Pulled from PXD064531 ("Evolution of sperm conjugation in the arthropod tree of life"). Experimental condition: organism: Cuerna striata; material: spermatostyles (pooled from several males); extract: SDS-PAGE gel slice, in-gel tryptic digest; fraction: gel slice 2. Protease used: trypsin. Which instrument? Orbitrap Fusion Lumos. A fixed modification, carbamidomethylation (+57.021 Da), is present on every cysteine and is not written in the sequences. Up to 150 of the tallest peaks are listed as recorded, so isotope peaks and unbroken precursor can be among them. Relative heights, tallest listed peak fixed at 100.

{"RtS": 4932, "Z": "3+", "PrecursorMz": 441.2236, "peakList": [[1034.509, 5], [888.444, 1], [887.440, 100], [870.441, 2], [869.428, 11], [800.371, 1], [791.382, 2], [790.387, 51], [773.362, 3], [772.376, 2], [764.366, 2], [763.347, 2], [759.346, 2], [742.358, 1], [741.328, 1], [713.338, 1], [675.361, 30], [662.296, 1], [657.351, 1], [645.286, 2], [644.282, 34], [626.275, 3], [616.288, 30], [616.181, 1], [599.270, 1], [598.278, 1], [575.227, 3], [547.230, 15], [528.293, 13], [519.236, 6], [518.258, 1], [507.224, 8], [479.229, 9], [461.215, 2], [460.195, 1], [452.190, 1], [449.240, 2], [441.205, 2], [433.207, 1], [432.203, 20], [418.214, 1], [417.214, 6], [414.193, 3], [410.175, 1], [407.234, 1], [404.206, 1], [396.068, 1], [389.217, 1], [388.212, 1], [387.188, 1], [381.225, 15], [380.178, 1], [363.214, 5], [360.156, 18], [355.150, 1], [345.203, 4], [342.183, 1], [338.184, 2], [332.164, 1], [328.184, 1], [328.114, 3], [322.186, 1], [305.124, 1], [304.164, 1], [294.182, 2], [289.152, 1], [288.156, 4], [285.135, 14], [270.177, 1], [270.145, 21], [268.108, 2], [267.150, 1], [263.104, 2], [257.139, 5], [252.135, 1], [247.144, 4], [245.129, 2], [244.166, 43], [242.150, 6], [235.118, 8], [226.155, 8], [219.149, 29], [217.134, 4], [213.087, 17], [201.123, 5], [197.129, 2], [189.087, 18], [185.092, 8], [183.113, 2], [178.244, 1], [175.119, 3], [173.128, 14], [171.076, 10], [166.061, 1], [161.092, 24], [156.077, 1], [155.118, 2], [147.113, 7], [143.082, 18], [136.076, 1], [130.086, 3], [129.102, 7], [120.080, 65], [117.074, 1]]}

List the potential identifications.
STVFPDFFHPK
Match probability: 0.99
Lower-ranked matches: none

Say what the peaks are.
120.080 is Imm-F, 129.102 is y(1)-H2O, 130.086 is y(1)-NH3, 147.113 is y(1), 161.092 is a(2), 171.076 is b(2)-H2O, 173.128 is int(TV-CO), 183.113 is int(TV-H2O), 185.092 is int(PD-CO), 189.087 is b(2), 201.123 is int(TV), 213.087 is int(PD), 217.134 is int(FP-CO), 219.149 is int(VF-CO), 226.155 is y(2)-H2O, 235.118 is int(HP), 244.166 is y(2), 245.129 is int(FP), 247.144 is int(VF), 257.139 is int(FH-CO), 263.104 is int(DF), 270.145 is b(3)-H2O, 285.135 is int(FH), 288.156 is b(3), 338.184 is y(5)++, 360.156 is int(FPD), 363.214 is y(3)-H2O, 381.225 is y(3), 387.188 is y(6)-NH3++, 417.214 is b(4)-H2O, 418.214 is b(4)-H2O 13C, 432.203 is int(FFH), 433.207 is int(FFH) 13C, 507.224 is int(FPDF), 528.293 is y(4), 547.230 is int(DFFH), 644.282 is int(PDFFH), 645.286 is int(PDFFH) 13C, 675.361 is y(5), 772.376 is y(6)-H2O, 773.362 is y(6)-NH3, 790.387 is y(6), 869.428 is y(7)-H2O, 887.440 is y(7), 888.444 is y(7) 13C, 1034.509 is y(8)